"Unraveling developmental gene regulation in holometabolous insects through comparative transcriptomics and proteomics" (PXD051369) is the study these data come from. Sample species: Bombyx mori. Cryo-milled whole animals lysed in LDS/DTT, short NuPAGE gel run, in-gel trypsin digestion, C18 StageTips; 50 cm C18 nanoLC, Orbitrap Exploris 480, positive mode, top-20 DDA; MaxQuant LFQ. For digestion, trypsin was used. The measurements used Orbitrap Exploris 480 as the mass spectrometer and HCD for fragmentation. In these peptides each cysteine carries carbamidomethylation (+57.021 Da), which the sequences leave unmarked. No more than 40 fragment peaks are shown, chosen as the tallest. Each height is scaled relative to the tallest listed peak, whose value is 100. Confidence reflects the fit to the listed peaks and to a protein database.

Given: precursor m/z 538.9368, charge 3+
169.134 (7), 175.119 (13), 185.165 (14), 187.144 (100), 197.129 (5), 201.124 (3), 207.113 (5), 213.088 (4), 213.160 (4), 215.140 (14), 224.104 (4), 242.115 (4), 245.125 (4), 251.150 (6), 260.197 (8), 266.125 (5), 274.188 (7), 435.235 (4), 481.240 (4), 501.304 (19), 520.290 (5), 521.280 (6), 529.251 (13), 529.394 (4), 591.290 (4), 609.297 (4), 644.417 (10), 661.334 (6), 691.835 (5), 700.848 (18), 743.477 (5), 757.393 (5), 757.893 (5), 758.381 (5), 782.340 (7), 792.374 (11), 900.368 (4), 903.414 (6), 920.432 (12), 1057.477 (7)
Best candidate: TLETLHQMCPGSLK
Confidence in the match: high, 99%
Error: -1.2 ppm; Matched intensity: 62%; Bond coverage: 7 of 13; Protein: 3-hydroxyisobutyryl-CoA hydrolase, mitochondrial (A0A8R2QV38); Protein positions: 269-282; Measured neutral mass: 1613.789 Da; Order taken from the database: T1-L2, E3-L5, P10-S12, L13-K14
Peak annotations: a2 = 187.144, b2-H2O = 197.129, int SL = 201.124, b2 = 215.140, int PGS-H2O = 224.104, int PGS = 242.115, int LH = 251.150, y2 = 260.197, int HQ = 266.125, int ETLH = 481.240, y5 = 501.304, y9++ = 529.251, y6 = 661.334, y12-H2O++ = 691.835, y7 = 792.374, y8-NH3 = 903.414, y8 = 920.432, y9 = 1057.477